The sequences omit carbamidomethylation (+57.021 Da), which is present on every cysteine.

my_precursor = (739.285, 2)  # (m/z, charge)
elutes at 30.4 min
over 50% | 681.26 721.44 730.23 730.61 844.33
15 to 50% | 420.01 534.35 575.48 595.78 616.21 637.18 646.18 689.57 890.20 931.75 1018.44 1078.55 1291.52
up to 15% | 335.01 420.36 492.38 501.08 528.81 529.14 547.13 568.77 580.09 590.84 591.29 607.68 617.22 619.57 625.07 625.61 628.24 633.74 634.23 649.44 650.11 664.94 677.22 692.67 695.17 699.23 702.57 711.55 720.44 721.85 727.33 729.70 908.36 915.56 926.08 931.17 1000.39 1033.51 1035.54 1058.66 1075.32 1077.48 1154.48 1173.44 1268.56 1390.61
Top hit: GETDGSSYM[+15.9949]NGGMR, probability 99%
Elemental formula: C56H88N18O25S2; Bond coverage: 9 of 13; Protein: GS catalytic domain-containing protein (AB1Y20_016737, A0AB34IBY2); Precursor neutral mass: 1476.555 Da; Order not shown by the fragments: G1-E2, G11-R14
Labelled peaks:
| m/z | ion |
|---|---|
| 420.01 | y4 |
| 529.14 | b6-H2O |
| 534.35 | y5 |
| 547.13 | b6 |
| 595.78 | y11++ |
| 616.21 | b7-H2O |
| 617.22 | b7-H2O isotope |
| 634.23 | b7 |
| 681.26 | y6 |
| 730.23 | prec-H2O++ |
| 844.33 | y7 |
| 931.75 | y8 |
| 1000.39 | y9-H2O |
| 1018.44 | y9 |
| 1075.32 | y10 |
| 1154.48 | b12-H2O |
| 1173.44 | y11-NH3 |
| 1291.52 | y12 |

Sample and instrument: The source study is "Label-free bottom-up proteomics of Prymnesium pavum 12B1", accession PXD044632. The sample originates from Prymnesium parvum. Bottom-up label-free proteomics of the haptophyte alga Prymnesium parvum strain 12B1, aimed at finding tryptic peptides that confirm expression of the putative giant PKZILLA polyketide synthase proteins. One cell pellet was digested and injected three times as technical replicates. Sample details: strain: 12B1; material: lyophilized cell pellet; extract: tryptic peptides (urea/SDS lysate). Digestion protease: trypsin. Instrument and fragmentation method: Orbitrap Fusion, CID. Fragments were measured at unit resolution, so match them within 0.5 m/z.